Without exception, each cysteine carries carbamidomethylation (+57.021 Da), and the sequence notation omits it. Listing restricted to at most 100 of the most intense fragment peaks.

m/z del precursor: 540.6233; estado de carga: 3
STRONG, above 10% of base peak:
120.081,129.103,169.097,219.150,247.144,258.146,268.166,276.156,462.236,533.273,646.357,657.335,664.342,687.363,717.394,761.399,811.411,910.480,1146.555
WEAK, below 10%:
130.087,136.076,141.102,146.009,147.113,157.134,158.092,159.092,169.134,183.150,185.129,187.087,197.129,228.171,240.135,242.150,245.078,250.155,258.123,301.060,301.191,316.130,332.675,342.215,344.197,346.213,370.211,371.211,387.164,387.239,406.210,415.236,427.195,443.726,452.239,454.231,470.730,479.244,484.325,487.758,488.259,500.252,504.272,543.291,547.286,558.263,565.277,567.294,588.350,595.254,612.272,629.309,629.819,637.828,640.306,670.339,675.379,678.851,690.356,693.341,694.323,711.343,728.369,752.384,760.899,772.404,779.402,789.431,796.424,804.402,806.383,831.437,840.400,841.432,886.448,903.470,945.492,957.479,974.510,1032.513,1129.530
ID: VFVKNSNNALAWEK, probability 0.99
Mods: none; Monoisotopic mass: 1618.8467 Da; Backbone bonds with an ion: 13 of 13; Protein: Epidermal growth factor-like protein 6 (EGFL6, Q8IUX8); Taxon: Homo sapiens; Neutral mass: 1618.848 Da; Order not fixed by the main ion series: none
Peak assignments: 147.113 -> y(1) +K, 276.156 -> y(2) +E, 462.236 -> y(3) +W, 533.273 -> y(4) +A, 646.357 -> y(5) +L, 717.394 -> y(6) +A, 831.437 -> y(7) +N, 1032.513 -> y(9) +SN, 1146.555 -> y(10) +N, 637.828 -> y(11) 2+ +K, 687.363 -> y(12) 2+ +V, 760.899 -> y(13) 2+ +F, 247.144 -> b(2) +VF, 346.213 -> b(3) +V, 588.350 -> b(5) +KN, 675.379 -> b(6) +S, 789.431 -> b(7) +N, 903.470 -> b(8) +N, 452.239 -> b(8) 2+, 974.510 -> b(9) +A, 487.758 -> b(9) 2+, 129.103 -> y(1)-H2O, 130.087 -> y(1)-NH3, 258.146 -> y(2)-H2O, 1129.530 -> y(10)-NH3, 678.851 -> y(12)-NH3 2+, 752.384 -> y(13)-NH3 2+, 772.404 -> b(7)-NH3, 886.448 -> b(8)-NH3, 443.726 -> b(8)-NH3 2+, 957.479 -> b(9)-NH3, 479.244 -> b(9)-NH3 2+, 664.342 -> b(12)-NH3 2+, 728.369 -> b(13)-H2O 2+, 219.150 -> a(2), 157.134 -> int. AL-CO, 185.129 -> int. AL, 228.171 -> int. VK, 258.123 -> int. AW, 316.130 -> int. WE, 342.215 -> int. VKN, 370.211 -> int. NALA, 371.211 -> int. LAW, 387.164 -> int. AWE, 500.252 -> int. LAWE, 120.081 -> immonium F, 159.092 -> immonium W, 488.259 -> b(9) 2+ iso1, 761.399 -> y(13) 2+ iso1

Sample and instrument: This one is from Homo sapiens. The digesting enzyme was trypsin. Acquired with HCD fragmentation.